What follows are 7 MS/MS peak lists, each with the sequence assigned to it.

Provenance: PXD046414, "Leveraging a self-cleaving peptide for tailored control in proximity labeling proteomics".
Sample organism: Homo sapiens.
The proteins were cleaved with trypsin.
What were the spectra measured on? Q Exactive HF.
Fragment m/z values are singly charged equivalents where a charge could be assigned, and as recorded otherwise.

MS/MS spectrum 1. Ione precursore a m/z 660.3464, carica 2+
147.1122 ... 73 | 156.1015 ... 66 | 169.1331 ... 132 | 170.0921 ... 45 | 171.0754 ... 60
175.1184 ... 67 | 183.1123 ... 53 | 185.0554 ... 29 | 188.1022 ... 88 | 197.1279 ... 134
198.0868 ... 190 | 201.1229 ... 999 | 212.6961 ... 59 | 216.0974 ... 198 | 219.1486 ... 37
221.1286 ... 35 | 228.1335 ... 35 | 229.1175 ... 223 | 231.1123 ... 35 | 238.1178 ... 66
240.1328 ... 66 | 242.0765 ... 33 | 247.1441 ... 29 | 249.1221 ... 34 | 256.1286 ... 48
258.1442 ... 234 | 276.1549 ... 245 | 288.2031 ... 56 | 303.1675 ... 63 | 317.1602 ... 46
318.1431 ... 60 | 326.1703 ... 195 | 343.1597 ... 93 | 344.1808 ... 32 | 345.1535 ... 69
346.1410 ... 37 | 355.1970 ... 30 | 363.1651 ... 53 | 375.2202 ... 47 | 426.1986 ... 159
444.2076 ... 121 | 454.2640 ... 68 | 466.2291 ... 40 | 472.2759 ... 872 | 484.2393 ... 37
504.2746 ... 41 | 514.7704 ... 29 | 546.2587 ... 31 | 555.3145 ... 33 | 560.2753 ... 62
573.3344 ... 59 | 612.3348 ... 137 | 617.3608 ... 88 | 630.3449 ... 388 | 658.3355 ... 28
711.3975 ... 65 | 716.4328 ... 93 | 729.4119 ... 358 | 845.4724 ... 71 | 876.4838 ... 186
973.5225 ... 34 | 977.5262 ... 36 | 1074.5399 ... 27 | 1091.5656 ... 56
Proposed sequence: DINTFVGTPVEK
Match confidence: high, 99%
Mods: none; Chemical formula: C59H94N14O20; Mass error: +1.0 ppm; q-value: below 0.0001
What each peak is:
y1 +K 147.1122
y2 +E 276.1549
y3 +V 375.2202
y4 +P 472.2759
y6 +GT 630.3449
y7 +V 729.4119
y8 +F 876.4838
y9 +T 977.5262
y10 +N 1091.5656
b2 +DI 229.1175
b3 +N 343.1597
b4 +T 444.2076
y2-18 258.1442
y4-18 454.2640
y5-18 555.3145
y6-18 612.3348
y7-18 711.3975
y10-17 1074.5399
b4-18 426.1986
a2 201.1229
PV-28 internal 169.1331
NT-28 internal 188.1022
PV internal 197.1279
NT-18 internal 198.0868
NT internal 216.0974
FV-28 internal 219.1486
TF-28 internal 221.1286
IN internal 228.1335
TF-18 internal 231.1123
GTP-18 internal 238.1178
FV internal 247.1441
TF internal 249.1221
GTP internal 256.1286
PVE internal 326.1703
NTF-18 internal 345.1535
VGTP internal 355.1970
NTF internal 363.1651

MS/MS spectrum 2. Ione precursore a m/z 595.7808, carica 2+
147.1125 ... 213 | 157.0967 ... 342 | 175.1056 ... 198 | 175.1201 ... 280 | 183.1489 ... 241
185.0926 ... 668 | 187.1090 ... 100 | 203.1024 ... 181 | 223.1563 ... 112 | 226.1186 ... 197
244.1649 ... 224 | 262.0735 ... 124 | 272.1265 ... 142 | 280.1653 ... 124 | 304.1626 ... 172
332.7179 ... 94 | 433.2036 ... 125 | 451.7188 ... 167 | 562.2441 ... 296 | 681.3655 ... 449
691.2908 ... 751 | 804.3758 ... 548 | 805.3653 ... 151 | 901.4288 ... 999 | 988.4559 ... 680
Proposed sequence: TTSPLEEEER
Match confidence: high, 99%
Mods: none; Chemical formula: C48H79N13O22; Mass error: +0.7 ppm; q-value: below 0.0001
What each peak is:
y1 +R 175.1201
y2 +E 304.1626
y3 +E 433.2036
y4 +E 562.2441
y5 +E 691.2908
y6 +L 804.3758
y7 +P 901.4288
y8 +S 988.4559
b2 +TT 203.1024
b2-18 185.0926
b3-18 272.1265
a2 175.1056

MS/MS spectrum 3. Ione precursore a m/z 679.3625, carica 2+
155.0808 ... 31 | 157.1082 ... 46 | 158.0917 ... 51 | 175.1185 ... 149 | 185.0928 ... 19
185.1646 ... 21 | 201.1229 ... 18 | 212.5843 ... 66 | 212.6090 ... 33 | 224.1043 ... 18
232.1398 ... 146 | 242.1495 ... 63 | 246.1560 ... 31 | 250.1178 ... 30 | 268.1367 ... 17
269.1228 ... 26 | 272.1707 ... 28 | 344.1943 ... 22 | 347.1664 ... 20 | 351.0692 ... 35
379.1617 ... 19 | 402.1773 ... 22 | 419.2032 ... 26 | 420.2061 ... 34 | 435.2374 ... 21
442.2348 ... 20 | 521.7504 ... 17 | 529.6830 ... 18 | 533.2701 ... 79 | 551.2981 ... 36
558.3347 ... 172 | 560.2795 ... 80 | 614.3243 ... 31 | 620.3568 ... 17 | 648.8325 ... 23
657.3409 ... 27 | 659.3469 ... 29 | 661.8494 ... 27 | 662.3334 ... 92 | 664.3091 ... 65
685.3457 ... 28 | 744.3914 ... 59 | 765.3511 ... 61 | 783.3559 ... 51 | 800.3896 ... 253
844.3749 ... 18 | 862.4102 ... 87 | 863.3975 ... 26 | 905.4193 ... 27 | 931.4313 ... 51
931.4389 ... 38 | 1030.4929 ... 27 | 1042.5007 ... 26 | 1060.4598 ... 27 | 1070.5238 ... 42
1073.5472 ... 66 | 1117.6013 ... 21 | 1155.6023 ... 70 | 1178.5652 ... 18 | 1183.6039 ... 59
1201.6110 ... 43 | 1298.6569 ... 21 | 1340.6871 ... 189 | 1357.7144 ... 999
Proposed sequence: RQKEEELQAAR
Match confidence: high, 99%
Mods: none; Chemical formula: C55H96N20O20; Mass error: -0.4 ppm; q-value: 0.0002
What each peak is:
y1 +R 175.1185
y2 +A 246.1560
y5 +LQA 558.3347
y6^2 +E 344.1943
y9 +KEE 1073.5472
y10 +Q 1201.6110
b6 800.3896
b10 1183.6039
y1-18 157.1082
y1-17 158.0917
b2-17 268.1367
b6-17 783.3559
a10 1155.6023
p 1357.7144

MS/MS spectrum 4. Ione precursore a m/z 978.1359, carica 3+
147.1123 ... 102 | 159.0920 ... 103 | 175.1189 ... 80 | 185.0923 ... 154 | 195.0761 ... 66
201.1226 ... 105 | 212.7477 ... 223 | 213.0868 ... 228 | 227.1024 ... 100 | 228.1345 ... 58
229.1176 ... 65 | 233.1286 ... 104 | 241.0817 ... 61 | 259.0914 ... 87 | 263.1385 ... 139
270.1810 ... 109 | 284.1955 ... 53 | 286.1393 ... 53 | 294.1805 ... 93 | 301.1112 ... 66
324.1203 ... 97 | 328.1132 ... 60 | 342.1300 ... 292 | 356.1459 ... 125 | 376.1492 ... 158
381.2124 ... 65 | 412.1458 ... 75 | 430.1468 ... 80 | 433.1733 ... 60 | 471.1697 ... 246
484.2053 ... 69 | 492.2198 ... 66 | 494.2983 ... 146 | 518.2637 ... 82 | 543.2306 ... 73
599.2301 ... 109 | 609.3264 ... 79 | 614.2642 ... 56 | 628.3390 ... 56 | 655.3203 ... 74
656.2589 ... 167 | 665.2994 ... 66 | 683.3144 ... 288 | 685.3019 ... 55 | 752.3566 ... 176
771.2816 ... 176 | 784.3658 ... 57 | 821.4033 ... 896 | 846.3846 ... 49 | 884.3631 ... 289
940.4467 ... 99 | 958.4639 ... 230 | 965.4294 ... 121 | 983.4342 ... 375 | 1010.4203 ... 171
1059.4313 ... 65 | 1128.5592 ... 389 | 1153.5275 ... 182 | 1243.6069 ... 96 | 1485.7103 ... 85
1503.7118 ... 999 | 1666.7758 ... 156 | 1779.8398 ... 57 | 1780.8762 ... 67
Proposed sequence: DPEEQGDIVVALYPYDGIHPDDLSFK
Match confidence: high, 98%
Mods: none; Chemical formula: C133H194N30O45; Mass error: +1.5 ppm; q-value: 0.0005
What each peak is:
y1 +K 147.1123
y2 +F 294.1805
y3 +S 381.2124
y4 +L 494.2983
y5 +D 609.3264
y7 +PD 821.4033
y8 +H 958.4639
y10 +GI 1128.5592
y11 +D 1243.6069
y13 +PY 1503.7118
y13^2 752.3566
y14 +Y 1666.7758
y15 +L 1779.8398
b2 +DP 213.0868
b3 +E 342.1300
b4 +E 471.1697
b5 +Q 599.2301
b6 +G 656.2589
b7 +D 771.2816
b8 +I 884.3631
b9 +V 983.4342
b11 +VA 1153.5275
y8-18 940.4467
y13-18 1485.7103
b2-18 195.0761
b3-18 324.1203
b9-18 965.4294
a2 185.0923
LS internal 201.1226
PE internal 227.1024
DI internal 229.1176
EE-18 internal 241.0817
EE internal 259.0914
VVA internal 270.1810
VAL internal 284.1955
GDI internal 286.1393
PDD internal 328.1132
PEE internal 356.1459
PYD internal 376.1492
PYDG internal 433.1733
PEEQ internal 484.2053
PYDGIH internal 683.3144

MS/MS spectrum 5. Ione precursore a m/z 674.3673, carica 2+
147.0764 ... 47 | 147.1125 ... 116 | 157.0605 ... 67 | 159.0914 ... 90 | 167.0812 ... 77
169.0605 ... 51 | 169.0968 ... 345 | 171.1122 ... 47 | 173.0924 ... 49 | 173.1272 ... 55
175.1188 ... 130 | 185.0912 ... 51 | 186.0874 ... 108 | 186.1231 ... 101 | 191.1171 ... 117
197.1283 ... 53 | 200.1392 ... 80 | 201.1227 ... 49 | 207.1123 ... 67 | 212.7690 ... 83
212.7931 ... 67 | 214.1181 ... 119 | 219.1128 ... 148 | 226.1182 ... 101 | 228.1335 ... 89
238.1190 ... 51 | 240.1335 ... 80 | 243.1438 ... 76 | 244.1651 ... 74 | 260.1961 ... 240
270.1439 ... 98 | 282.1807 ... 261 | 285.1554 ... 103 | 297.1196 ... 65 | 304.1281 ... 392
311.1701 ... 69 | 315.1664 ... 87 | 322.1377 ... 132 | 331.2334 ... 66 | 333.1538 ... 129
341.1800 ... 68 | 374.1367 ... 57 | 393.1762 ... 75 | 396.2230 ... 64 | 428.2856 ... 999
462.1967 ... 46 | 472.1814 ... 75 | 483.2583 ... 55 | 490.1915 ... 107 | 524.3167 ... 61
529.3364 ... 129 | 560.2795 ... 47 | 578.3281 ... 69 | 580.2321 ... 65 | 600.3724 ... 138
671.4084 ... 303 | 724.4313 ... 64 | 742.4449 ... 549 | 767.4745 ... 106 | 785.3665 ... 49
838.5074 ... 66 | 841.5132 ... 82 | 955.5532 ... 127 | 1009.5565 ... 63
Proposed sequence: SSFANVAAATPAIK
Match confidence: high, 99%
Mods: none; Chemical formula: C60H98N16O19; Mass error: +0.5 ppm; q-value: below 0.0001
What each peak is:
y1 +K 147.1125
y2 +I 260.1961
y3 +A 331.2334
y4 +P 428.2856
y5 +T 529.3364
y6 +A 600.3724
y7 +A 671.4084
y8 +A 742.4449
y9 +V 841.5132
y10 +N 955.5532
b3 +SSF 322.1377
b4 +A 393.1762
y8-18 724.4313
y11-17 1009.5565
y12-18^2 578.3281
b2-18 157.0605
b3-18 304.1281
b5-17 490.1915
a2 147.0764
PA internal 169.0968
VA internal 171.1122
AT internal 173.0924
AN internal 186.0874
NV-28 internal 186.1231
FA-28 internal 191.1171
NV internal 214.1181
FA internal 219.1128
ATP internal 270.1439
PAI internal 282.1807
ANV internal 285.1554
AAAT internal 315.1664
FAN internal 333.1538
AATP internal 341.1800

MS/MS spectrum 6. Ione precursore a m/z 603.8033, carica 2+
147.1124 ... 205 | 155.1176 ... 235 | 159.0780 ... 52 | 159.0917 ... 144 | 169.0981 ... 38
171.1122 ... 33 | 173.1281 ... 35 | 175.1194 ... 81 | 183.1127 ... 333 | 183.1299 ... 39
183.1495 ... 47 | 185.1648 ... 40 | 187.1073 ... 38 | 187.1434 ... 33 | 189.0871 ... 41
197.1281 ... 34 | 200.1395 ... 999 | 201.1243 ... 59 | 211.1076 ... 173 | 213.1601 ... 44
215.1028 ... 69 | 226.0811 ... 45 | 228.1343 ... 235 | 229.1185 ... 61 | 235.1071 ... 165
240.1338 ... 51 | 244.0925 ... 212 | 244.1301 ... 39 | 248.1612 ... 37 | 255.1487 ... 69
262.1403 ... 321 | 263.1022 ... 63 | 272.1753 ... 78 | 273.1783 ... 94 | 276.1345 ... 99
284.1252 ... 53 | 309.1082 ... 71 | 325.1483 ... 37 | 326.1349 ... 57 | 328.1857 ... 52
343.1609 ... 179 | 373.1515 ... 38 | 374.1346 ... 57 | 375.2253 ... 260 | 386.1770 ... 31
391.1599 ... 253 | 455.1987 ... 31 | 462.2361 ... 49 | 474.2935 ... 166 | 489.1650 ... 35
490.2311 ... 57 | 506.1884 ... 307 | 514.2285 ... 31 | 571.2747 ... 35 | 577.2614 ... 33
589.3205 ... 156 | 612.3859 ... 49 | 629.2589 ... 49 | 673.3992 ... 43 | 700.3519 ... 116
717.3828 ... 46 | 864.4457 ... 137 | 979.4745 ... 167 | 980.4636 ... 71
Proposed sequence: NLDFQDVLDK
Match confidence: high, 99%
Mods: none; Chemical formula: C53H83N13O19; Mass error: -0.6 ppm; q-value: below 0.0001
What each peak is:
y1 +K 147.1124
y2 +D 262.1403
y3 +L 375.2253
y4 +V 474.2935
y5 +D 589.3205
y6 +Q 717.3828
y7 +F 864.4457
y8 +D 979.4745
b2 +NL 228.1343
b3 +D 343.1609
b4 +F 490.2311
y2-18 244.1301
y6-17 700.3519
b2-17 211.1076
b3-18 325.1483
b3-17 326.1349
a2 200.1395
a4 462.2361
VL-28 internal 185.1648
DV-28 internal 187.1073
LD-28 internal 201.1243
VL internal 213.1601
DV internal 215.1028
LD internal 229.1185
DF-28 internal 235.1071
QD internal 244.0925
DF internal 263.1022
FQ internal 276.1345
DVL internal 328.1857
DFQ internal 391.1599
DFQD internal 506.1884

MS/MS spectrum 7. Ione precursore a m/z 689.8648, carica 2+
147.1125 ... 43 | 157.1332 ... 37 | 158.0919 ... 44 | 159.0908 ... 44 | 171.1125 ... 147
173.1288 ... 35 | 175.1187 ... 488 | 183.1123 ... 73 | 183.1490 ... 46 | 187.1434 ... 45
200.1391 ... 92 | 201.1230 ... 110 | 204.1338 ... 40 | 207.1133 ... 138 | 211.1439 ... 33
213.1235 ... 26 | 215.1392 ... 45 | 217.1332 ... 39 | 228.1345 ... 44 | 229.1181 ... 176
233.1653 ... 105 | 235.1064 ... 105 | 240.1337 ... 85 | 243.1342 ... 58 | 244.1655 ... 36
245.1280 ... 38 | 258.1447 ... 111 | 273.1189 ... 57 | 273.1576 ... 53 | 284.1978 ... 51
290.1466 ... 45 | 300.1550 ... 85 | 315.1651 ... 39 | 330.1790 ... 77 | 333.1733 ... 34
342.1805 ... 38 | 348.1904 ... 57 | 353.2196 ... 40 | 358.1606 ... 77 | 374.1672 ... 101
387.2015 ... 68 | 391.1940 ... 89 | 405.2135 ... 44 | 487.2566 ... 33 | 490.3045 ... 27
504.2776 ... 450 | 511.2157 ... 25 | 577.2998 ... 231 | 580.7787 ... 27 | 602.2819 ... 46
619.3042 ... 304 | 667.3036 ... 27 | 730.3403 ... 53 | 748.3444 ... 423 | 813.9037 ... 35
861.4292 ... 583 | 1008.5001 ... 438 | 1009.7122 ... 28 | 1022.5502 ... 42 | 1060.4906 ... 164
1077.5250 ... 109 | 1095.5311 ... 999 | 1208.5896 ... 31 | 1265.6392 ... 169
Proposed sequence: LGISFLEDLTDR
Match confidence: high, 99%
Mods: none; Chemical formula: C61H99N15O21; Mass error: +0.8 ppm; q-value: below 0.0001
What each peak is:
y1 +R 175.1187
y2 +D 290.1466
y3 +T 391.1940
y4 +L 504.2776
y5 +D 619.3042
y6 +E 748.3444
y7 +L 861.4292
y8 +F 1008.5001
y9 +S 1095.5311
y11 +GI 1265.6392
b2 +LG 171.1125
b3 +I 284.1978
y1-17 158.0919
y2-17 273.1189
y3-17 374.1672
y4-17 487.2566
y5-17 602.2819
y6-18 730.3403
y9-18 1077.5250
b4-18 353.2196
IS-28 internal 173.1288
IS-18 internal 183.1123
LT-28 internal 187.1434
IS internal 201.1230
SF-28 internal 207.1133
LT internal 215.1392
DL internal 229.1181
SF internal 235.1064
GIS-18 internal 240.1337
LE internal 243.1342
GIS internal 258.1447
ISF-18 internal 330.1790
ISF internal 348.1904
LED internal 358.1606
GISF internal 405.2135